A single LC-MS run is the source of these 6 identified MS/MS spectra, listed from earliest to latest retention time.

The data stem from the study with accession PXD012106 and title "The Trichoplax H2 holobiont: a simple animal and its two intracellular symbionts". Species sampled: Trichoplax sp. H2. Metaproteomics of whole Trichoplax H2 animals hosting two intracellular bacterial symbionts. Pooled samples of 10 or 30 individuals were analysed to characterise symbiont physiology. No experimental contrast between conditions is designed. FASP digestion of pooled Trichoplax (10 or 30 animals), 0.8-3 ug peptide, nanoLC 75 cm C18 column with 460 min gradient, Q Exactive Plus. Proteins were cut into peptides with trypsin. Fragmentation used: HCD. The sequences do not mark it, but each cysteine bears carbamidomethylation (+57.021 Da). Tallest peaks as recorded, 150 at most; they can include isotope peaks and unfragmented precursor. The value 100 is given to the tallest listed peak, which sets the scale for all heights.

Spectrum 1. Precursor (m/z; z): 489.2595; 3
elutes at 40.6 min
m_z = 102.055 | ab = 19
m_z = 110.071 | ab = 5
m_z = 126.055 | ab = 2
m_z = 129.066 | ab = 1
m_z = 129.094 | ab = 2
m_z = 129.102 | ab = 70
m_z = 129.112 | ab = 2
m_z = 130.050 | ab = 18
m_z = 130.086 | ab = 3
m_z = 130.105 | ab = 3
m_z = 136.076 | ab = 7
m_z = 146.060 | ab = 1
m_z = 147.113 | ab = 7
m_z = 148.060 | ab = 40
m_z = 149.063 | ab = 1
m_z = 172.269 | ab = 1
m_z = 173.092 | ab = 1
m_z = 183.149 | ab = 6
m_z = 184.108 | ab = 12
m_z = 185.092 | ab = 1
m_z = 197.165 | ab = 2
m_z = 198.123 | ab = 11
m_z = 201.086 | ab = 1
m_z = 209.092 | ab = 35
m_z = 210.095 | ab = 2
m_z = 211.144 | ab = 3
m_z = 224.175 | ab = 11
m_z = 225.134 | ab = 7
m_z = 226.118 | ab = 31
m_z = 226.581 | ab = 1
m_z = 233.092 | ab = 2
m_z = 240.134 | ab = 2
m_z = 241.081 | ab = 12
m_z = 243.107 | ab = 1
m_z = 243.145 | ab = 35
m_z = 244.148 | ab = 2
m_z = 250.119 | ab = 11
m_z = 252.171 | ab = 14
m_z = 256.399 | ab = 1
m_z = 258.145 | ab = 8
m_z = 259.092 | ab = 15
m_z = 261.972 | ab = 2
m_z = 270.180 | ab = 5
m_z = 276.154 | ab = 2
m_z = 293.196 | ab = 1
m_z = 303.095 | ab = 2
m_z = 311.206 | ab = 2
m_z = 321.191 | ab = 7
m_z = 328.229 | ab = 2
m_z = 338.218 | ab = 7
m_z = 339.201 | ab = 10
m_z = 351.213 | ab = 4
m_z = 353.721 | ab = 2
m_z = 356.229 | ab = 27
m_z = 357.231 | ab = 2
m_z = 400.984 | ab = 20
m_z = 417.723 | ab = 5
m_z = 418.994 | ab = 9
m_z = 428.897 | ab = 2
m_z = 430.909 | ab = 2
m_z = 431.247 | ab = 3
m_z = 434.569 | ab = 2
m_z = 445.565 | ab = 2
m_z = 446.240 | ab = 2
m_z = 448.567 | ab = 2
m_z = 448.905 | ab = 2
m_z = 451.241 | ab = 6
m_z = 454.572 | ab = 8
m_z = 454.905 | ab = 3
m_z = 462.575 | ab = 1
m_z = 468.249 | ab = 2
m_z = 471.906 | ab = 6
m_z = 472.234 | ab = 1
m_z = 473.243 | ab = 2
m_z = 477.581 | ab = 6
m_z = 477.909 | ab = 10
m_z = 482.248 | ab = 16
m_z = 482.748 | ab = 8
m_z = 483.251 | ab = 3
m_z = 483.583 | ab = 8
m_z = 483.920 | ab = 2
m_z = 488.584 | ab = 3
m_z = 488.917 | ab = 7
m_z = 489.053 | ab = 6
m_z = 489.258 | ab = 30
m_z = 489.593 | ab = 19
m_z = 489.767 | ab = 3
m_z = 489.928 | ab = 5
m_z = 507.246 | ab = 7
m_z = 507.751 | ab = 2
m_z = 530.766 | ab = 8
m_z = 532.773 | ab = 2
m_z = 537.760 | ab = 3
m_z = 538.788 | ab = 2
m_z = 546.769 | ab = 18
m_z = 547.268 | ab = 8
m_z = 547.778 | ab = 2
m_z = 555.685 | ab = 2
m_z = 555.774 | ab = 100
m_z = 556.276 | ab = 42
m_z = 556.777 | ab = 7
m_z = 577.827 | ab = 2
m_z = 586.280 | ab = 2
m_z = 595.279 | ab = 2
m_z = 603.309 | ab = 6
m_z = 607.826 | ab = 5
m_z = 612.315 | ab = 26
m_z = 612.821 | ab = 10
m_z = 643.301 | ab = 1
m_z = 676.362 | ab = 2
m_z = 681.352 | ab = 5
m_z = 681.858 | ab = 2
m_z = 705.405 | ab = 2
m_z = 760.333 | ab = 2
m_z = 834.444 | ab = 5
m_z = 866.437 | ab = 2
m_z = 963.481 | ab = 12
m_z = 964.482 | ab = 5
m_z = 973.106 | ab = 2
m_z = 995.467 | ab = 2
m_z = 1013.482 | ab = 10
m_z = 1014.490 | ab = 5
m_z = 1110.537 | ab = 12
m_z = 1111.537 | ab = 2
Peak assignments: 147.113 y1, 276.154 y2, 1013.482 y8, 507.246 y8^2, 1110.537 y9, 555.774 y9^2, 612.315 y10^2, 243.145 b2, 356.229 b3, 129.102 y1-H2O, 130.086 y1-NH3, 258.145 y2-H2O, 866.437 y7-H2O, 995.467 y8-H2O, 546.769 y9-H2O^2, 603.309 y10-H2O^2, 225.134 b2-H2O, 226.118 b2-NH3, 338.218 b3-H2O, 339.201 b3-NH3, 328.229 a3, 483.583 parent-NH3^3, 489.258 parent^3, 183.149 int(LP-CO), 211.144 int(LP), 446.240 int(QVAF), 102.055 E immonium, 136.076 Y immonium, 244.148 b2 13C, 357.231 b3 13C, 483.920 parent-NH3^3 13C, 489.593 parent^3 13C, 489.928 parent^3 13C2, 507.751 y8^2 13C, 547.268 y9-H2O^2 13C, 556.276 y9^2 13C, 556.777 y9^2 13C2, 612.821 y10^2 13C, 1014.490 y8 13C, 1111.537 y9 13C
Sequence: KNLPEYQVAFEK
Estimated confidence: 85%
Calculated monoisotopic mass: 1464.7613 Da | Backbone bonds with an ion: 5 of 11 | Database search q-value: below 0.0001 | Neutral mass: 1464.757 Da

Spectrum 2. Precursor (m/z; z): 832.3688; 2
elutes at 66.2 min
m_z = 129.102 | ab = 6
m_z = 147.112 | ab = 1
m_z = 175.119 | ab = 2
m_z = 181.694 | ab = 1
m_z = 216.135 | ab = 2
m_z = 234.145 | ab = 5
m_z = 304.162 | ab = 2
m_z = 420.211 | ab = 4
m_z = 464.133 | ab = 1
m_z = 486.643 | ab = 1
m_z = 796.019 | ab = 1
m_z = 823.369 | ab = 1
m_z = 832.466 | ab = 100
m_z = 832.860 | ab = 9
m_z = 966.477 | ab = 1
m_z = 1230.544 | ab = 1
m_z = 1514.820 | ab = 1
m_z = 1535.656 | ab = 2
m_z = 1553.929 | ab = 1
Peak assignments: 147.112 y1, 234.145 y2, 420.211 y4, 1230.544 y11, 1535.656 y14, 216.135 b2, 129.102 y1-H2O, 823.369 parent-H2O^2
Sequence: KSMSAYCTSIDGESK
Estimated confidence: 90%
Calculated monoisotopic mass: 1662.7229 Da | Backbone bonds with an ion: 6 of 14 | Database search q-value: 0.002 | Neutral mass: 1662.723 Da

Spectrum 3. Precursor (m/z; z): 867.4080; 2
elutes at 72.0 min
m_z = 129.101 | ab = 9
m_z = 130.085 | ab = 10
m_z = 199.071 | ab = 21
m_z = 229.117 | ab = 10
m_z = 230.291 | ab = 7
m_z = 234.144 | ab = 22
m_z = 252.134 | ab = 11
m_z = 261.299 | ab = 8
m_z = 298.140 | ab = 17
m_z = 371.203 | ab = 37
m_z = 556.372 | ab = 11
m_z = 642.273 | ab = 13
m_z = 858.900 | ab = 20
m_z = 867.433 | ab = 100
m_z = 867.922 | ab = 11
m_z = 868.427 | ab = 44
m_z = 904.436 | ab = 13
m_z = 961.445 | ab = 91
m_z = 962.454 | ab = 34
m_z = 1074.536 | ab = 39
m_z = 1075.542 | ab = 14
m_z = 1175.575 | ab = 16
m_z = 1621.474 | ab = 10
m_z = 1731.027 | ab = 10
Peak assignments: 234.144 y2, 371.203 y3, 904.436 y8, 961.445 y9, 1074.536 y10, 1175.575 y11, 129.101 y1-H2O, 130.085 y1-NH3, 199.071 b2-H2O, 298.140 b3-H2O, 642.273 b6-H2O, 858.900 parent-NH3^2, 229.117 int(VE), 962.454 y9 13C, 1075.542 y10 13C
Sequence: ESVENTLGGNAYQHSK
Estimated confidence: 90%
Calculated monoisotopic mass: 1732.8016 Da | Backbone bonds with an ion: 6 of 15 | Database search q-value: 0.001 | Neutral mass: 1732.801 Da

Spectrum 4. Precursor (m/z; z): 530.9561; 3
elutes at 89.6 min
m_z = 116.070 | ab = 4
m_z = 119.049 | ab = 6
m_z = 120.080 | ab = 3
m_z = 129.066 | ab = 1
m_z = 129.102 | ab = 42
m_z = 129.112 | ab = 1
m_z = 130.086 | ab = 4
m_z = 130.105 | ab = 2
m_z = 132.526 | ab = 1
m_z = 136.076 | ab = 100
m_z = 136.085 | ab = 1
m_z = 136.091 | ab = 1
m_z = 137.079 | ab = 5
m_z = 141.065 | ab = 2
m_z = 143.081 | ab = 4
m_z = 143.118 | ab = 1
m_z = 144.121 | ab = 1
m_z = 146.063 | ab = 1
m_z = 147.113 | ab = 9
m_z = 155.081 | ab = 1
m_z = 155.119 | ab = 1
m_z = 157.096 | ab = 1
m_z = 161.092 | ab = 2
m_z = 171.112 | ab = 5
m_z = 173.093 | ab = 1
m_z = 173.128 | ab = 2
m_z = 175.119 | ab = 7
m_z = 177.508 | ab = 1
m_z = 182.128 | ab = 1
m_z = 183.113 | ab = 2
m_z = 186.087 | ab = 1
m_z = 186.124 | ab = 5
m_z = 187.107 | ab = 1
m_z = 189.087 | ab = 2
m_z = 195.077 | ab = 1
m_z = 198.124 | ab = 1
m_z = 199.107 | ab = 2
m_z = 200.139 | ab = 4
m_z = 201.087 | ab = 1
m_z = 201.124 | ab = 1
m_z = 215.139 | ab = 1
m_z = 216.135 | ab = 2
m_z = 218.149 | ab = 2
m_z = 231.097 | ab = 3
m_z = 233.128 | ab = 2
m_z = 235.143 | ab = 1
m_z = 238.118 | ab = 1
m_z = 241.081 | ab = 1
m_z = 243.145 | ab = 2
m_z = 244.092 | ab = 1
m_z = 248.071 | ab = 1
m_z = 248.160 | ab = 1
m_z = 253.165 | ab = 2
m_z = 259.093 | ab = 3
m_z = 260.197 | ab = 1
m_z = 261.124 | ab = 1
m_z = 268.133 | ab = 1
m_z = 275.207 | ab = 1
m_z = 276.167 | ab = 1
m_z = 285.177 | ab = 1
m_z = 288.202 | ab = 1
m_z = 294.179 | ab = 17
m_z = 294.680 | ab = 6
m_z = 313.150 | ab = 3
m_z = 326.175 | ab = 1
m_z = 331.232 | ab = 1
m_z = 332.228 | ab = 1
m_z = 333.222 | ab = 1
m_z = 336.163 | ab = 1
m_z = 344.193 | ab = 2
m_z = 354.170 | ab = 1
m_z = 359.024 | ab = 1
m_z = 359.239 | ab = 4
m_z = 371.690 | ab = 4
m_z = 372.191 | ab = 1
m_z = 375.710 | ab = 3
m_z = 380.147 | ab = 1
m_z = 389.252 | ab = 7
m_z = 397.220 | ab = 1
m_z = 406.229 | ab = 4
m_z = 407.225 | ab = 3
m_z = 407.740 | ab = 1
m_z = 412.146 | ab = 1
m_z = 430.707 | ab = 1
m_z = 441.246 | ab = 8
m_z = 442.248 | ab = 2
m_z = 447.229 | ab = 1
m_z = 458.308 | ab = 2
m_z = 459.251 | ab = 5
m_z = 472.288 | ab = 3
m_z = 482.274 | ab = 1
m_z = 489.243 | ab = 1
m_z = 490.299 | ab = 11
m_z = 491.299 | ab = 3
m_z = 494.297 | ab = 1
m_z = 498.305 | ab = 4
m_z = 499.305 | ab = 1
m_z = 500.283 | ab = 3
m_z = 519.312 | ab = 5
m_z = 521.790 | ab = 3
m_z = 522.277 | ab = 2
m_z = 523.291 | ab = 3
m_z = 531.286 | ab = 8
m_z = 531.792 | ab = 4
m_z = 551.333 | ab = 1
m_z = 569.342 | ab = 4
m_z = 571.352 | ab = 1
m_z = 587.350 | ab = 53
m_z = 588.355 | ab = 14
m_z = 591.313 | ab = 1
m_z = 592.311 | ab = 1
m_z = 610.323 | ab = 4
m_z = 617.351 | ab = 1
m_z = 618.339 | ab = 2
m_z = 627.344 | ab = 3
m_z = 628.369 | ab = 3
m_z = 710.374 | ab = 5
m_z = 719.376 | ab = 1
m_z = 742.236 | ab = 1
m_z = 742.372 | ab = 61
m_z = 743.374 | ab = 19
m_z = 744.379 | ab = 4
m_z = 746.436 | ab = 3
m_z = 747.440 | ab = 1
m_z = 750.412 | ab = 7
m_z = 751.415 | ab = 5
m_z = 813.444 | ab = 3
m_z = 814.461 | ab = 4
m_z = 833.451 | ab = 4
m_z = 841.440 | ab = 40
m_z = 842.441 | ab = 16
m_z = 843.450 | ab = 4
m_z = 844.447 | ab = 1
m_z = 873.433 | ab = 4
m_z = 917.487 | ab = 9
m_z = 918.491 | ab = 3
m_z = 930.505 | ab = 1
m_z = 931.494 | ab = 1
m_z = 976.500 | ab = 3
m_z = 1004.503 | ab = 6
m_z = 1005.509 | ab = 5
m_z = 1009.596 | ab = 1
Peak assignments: 147.113 y1, 275.207 y2, 332.228 y3, 389.252 y4, 490.299 y5, 587.350 y6, 294.179 y6^2, 750.412 y7, 375.710 y7^2, 498.305 b4, 627.344 b5, 742.372 b6, 371.690 b6^2, 841.440 b7, 1004.503 b8, 129.102 y1-H2O, 130.086 y1-NH3, 472.288 y5-H2O, 569.342 y6-H2O, 285.177 y6-H2O^2, 253.165 b2-NH3, 610.323 b5-NH3, 813.444 a7, 171.112 int(PT-CO), 186.124 int(GK), 199.107 int(PT), 233.128 int(YP-CO), 243.145 int(GGK), 261.124 int(YP), 313.150 int(PTGG), 344.193 int(TGGK), 441.246 int(PTGGK), 129.112 R immonium, 136.076 Y immonium, 130.105 y1-H2O 13C, 137.079 Y immonium 13C, 294.680 y6^2 13C, 372.191 b6^2 13C, 442.248 int(PTGGK) 13C, 491.299 y5 13C, 499.305 b4 13C, 588.355 y6 13C, 743.374 b6 13C, 744.379 b6 13C2, 751.415 y7 13C, 842.441 b7 13C, 843.450 b7 13C2, 844.447 b7 13C3, 1005.509 b8 13C
Sequence: IRIDEDVYPTGGKK
Estimated confidence: 99%
Calculated monoisotopic mass: 1589.8413 Da | Backbone bonds with an ion: 10 of 13 | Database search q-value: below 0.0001 | Neutral mass: 1589.846 Da

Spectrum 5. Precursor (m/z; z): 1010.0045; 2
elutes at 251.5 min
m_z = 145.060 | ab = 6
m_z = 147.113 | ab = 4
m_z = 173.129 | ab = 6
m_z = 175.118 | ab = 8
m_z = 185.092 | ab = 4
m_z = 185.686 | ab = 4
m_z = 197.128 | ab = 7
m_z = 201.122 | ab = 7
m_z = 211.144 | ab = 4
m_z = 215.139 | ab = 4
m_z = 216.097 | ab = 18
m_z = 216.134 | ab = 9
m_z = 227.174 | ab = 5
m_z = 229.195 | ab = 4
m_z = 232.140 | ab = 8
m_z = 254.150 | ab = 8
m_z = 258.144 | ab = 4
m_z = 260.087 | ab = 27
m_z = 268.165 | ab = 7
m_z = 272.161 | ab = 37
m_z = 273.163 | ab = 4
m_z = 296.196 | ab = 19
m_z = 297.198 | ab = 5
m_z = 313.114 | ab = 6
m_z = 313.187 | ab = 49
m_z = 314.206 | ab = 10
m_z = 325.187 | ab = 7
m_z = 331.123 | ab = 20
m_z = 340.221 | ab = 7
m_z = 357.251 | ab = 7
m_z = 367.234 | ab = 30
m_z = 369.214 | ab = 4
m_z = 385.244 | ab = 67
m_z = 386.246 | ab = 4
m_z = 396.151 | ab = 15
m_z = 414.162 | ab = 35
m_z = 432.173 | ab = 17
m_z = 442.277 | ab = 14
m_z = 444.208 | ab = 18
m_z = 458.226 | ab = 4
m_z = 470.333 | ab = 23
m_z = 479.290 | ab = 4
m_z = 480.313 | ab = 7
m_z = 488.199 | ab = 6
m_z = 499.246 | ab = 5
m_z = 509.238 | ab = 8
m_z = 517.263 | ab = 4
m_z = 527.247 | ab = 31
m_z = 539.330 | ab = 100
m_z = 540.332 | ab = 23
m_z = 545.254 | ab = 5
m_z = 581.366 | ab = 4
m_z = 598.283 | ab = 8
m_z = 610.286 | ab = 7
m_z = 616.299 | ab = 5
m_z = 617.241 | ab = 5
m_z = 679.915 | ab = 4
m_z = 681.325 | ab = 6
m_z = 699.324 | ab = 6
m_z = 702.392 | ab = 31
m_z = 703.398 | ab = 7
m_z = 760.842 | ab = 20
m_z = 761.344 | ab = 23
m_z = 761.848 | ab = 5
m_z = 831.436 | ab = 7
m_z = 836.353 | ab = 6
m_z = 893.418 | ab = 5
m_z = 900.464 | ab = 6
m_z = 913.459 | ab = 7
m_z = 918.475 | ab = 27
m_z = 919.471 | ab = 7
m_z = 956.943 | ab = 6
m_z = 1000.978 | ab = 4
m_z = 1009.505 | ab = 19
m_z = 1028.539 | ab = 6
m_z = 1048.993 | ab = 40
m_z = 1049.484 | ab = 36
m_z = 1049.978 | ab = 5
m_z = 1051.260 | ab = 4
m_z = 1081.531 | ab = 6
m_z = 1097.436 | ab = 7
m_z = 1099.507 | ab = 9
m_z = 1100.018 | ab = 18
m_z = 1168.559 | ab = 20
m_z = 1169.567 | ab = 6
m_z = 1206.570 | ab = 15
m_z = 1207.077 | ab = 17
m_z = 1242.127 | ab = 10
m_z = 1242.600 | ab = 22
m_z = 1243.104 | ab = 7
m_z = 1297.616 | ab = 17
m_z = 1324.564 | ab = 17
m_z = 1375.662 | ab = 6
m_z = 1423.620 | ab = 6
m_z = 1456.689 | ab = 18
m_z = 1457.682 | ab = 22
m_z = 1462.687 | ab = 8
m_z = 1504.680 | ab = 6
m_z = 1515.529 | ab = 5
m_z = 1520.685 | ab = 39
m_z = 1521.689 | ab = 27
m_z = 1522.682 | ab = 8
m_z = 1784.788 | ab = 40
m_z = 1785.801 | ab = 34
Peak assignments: 147.113 y1, 470.333 y4, 900.464 y8, 1028.539 y9, 1375.662 y12, 1462.687 y13, 216.097 b2, 331.123 b3, 444.208 b4, 581.366 y5-H2O, 313.114 b3-H2O, 1000.978 parent-H2O^2
Sequence: NTDLLSSM[Oxidation]IQADDEPILK
Estimated confidence: 90%
Calculated monoisotopic mass: 2017.9878 Da | Backbone bonds with an ion: 9 of 17 | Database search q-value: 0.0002 | Neutral mass: 2017.994 Da
Another precursor seems to contribute: ISLALPVGAVM[Oxidation]NCADNTGAK [z=2] - 201.122 b2, 314.206 b3, 385.244 b4, 836.353 y8, 1097.436 y10, 1324.564 y13, 1423.620 y14, 1520.685 y15

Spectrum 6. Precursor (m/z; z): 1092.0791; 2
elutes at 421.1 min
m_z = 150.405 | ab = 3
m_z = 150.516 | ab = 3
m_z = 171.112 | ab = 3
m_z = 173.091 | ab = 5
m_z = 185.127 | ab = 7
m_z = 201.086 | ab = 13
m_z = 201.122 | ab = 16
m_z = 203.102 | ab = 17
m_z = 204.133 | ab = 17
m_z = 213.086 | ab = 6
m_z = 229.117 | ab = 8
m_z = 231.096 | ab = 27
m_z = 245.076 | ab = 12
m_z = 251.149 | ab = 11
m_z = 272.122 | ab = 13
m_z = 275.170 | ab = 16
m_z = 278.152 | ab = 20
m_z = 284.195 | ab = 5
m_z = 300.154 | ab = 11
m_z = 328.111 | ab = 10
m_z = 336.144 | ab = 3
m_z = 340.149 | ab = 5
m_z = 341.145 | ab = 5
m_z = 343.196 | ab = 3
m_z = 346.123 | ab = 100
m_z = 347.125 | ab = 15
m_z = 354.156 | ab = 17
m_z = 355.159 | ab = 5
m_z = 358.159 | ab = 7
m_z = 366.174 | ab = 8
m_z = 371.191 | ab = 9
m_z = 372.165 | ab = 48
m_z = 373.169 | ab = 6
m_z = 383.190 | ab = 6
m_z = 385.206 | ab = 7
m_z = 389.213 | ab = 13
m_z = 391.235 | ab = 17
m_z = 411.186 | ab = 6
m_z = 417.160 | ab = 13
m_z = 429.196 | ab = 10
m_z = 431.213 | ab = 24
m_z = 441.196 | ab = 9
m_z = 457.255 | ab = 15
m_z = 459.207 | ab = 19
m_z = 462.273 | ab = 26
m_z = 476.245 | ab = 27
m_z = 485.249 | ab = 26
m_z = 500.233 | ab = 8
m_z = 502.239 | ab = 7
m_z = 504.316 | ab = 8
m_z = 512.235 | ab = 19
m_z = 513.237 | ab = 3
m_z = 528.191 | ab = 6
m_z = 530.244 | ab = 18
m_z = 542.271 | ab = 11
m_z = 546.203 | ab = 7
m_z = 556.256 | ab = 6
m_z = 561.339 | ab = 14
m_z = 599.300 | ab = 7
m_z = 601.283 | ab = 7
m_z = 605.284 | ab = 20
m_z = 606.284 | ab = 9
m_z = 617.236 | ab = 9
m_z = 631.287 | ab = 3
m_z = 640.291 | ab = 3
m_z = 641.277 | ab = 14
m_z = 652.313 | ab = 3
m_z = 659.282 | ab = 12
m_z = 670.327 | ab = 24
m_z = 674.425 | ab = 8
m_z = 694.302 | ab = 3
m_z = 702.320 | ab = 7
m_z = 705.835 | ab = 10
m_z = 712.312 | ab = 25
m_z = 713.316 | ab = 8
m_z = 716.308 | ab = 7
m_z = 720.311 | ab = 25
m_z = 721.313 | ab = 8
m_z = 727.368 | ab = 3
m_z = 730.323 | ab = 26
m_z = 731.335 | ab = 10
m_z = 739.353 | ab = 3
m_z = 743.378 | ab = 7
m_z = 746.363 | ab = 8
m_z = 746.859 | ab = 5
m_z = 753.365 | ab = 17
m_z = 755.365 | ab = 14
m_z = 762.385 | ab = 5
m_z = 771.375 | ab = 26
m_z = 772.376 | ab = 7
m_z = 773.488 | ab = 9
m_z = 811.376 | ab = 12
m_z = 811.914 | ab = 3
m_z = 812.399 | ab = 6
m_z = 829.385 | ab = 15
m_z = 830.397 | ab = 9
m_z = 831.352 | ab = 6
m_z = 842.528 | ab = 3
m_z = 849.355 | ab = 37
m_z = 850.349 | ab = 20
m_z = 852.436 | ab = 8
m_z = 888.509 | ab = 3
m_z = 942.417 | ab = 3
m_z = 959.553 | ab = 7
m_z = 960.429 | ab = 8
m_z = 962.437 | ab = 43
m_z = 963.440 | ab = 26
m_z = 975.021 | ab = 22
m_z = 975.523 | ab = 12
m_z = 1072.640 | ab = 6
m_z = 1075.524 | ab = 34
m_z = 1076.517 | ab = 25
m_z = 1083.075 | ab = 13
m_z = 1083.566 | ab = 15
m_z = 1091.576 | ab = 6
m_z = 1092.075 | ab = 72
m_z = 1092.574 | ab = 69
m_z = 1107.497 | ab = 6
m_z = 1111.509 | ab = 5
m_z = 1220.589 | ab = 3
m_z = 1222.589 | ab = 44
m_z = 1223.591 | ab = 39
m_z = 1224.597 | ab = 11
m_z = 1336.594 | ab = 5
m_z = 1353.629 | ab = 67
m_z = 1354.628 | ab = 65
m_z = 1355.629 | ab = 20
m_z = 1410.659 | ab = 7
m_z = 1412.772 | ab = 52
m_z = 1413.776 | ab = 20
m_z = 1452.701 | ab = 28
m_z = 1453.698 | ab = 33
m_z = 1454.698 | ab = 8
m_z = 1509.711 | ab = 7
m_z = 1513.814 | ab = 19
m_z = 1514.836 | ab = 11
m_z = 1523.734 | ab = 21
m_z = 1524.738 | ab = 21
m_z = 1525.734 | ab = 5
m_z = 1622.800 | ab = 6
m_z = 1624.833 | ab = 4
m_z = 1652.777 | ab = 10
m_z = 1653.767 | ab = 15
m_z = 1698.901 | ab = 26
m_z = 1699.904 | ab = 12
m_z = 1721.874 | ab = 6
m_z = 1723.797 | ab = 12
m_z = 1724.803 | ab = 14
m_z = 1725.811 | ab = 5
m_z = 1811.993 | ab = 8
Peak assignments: 278.152 y2, 391.235 y3, 462.273 y4, 561.339 y5, 674.425 y6, 773.488 y7, 888.509 y8, 959.553 y9, 1072.640 y10, 1412.772 y13, 1513.814 y14, 1698.901 y16, 1811.993 y17, 975.021 y18^2, 372.165 b3, 485.249 b4, 542.271 b5, 670.327 b6, 771.375 b7, 1111.509 b10, 556.256 b10^2, 1410.659 b13, 705.835 b13^2, 1509.711 b14, 755.365 b14^2, 1622.800 b15, 811.914 b15^2, 1721.874 b16, 1624.833 y15-NH3, 354.156 b3-H2O, 652.313 b6-H2O, 753.365 b7-H2O, 746.363 b14-H2O^2, 852.436 b16-H2O^2, 457.255 a4, 743.378 a7, 1083.075 parent-H2O^2, 1092.075 parent^2, 284.195 int(IVA), 300.154 int(DIA), 341.145 int(PQD), 640.291 int(PQDIAD), 355.159 b3-H2O 13C, 373.169 b3 13C, 746.859 b14-H2O^2 13C, 772.376 b7 13C, 975.523 y18^2 13C, 1092.574 parent^2 13C, 1413.776 y13 13C, 1699.904 y16 13C
Sequence: FSHLGQTPQDIADVIVALMK
Estimated confidence: 99%
Calculated monoisotopic mass: 2182.1456 Da | Backbone bonds with an ion: 15 of 19 | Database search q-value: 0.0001 | Neutral mass: 2182.144 Da